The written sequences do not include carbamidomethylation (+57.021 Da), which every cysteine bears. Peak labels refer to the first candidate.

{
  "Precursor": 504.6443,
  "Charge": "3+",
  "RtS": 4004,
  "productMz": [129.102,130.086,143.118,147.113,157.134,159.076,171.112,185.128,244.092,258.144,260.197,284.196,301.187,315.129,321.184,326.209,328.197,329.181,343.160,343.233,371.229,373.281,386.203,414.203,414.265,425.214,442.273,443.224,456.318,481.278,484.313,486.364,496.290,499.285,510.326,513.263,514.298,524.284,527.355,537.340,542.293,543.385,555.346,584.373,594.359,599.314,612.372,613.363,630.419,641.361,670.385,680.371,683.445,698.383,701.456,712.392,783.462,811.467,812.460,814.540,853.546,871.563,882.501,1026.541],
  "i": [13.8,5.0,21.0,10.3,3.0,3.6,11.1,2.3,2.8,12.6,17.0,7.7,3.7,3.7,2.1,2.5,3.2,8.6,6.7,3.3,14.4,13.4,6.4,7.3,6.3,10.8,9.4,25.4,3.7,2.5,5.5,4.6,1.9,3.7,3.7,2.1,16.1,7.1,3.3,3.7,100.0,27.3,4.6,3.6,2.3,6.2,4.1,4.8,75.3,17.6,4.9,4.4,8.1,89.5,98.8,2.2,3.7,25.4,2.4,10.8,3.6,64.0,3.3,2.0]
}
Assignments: {"y(1)-H2O": 129.102, "y(1)-NH3": 130.086, "int. GL-CO": 143.118, "y(1)": 147.113, "int. LA-CO": 157.134, "int. AS": 159.076, "int. GL": 171.112, "int. LA": 185.128, "int. GAD": 244.092, "int. SGL": 258.144, "y(2)": 260.197, "int. GLL": 284.196, "int. AGAD": 315.129, "b(7)(2+)": 321.184, "b(4)": 328.197, "int. GLAS": 329.181, "int. GADV": 343.160, "int. SGLL": 371.229, "y(3)": 373.281, "b(5)-H2O": 425.214, "b(5)": 443.224, "y(4)": 486.364, "a(6)": 514.298, "b(6)-H2O": 524.284, "b(6)": 542.293, "y(5)": 543.385, "a(7)": 613.363, "y(6)": 630.419, "b(7)": 641.361, "a(8)": 670.385, "b(8)-H2O": 680.371, "y(7)-H2O": 683.445, "b(8)": 698.383, "y(7)": 701.456, "b(9)": 811.467, "y(8)": 814.540, "y(9)-H2O": 853.546, "y(9)": 871.563, "b(10)": 882.501}
Likeliest peptide: KAGADVVGLASGLLLK (99%)
PTMs: none
Error: +1.8 ppm
Share of listed intensity explained: 88%
Bond coverage: 12 of 15
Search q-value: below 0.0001
Precursor neutral mass: 1510.911 Da

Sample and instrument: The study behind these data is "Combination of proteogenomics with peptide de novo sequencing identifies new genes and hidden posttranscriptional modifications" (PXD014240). Origin (species): Sordaria macrospora. Sample details: strain: R19027 (wild type); genotype: wild type; genome: PRJNA391581; material: mycelium; time: 7 days; medium: BMM liquid medium; method: trypsin digestion, pH 8. The enzyme used for digestion was trypsin.